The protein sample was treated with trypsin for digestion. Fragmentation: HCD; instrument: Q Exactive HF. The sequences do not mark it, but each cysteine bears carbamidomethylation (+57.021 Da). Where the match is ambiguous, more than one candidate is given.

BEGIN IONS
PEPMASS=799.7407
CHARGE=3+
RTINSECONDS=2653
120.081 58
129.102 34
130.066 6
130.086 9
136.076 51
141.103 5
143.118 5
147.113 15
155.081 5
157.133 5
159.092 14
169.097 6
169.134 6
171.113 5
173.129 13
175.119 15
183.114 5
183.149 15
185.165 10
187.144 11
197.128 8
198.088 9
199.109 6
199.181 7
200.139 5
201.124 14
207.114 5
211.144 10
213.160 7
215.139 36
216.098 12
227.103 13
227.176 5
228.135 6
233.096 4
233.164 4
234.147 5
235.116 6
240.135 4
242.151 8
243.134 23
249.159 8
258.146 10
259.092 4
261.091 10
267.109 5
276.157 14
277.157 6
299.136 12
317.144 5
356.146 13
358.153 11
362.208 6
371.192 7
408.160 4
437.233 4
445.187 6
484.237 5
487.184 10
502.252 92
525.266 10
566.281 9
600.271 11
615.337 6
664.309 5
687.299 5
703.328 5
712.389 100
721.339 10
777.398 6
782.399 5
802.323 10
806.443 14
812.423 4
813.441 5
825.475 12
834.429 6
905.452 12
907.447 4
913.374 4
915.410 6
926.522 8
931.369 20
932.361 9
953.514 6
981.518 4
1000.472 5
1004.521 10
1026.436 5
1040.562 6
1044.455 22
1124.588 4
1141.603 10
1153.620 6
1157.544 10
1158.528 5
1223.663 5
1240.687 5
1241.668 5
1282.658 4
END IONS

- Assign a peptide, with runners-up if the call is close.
  IEDSPMEELIVTNTIPLPEEK (0.99)

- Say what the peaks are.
  y1-H2O: 129.102
y2-NH3 2+: 130.066
y1-NH3: 130.086
y1: 147.113
a2: 215.139
b2: 243.134
y2-H2O: 258.146
y2: 276.157
internal TNT-H2O: 299.136
internal TNT: 317.144
internal PEE: 356.146
b4: 445.187
y4-H2O: 484.237
internal PMEE: 487.184
y4: 502.252
internal PLPEE: 566.281
internal PMEEL: 600.271
y5: 615.337
y6: 712.389
b7: 802.323
y7: 825.475
b8-H2O: 913.374
y8: 926.522
b8: 931.369
b9-H2O: 1026.436
y9: 1040.562
b9: 1044.455
y10-NH3: 1124.588
y10: 1141.603
b10: 1157.544
y11-NH3: 1223.663
y11: 1240.687

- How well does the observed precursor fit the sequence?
  Using the theoretical m/z of 799.7417, one obtains an error of -1.2 ppm.

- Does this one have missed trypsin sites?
  The peptide contains none.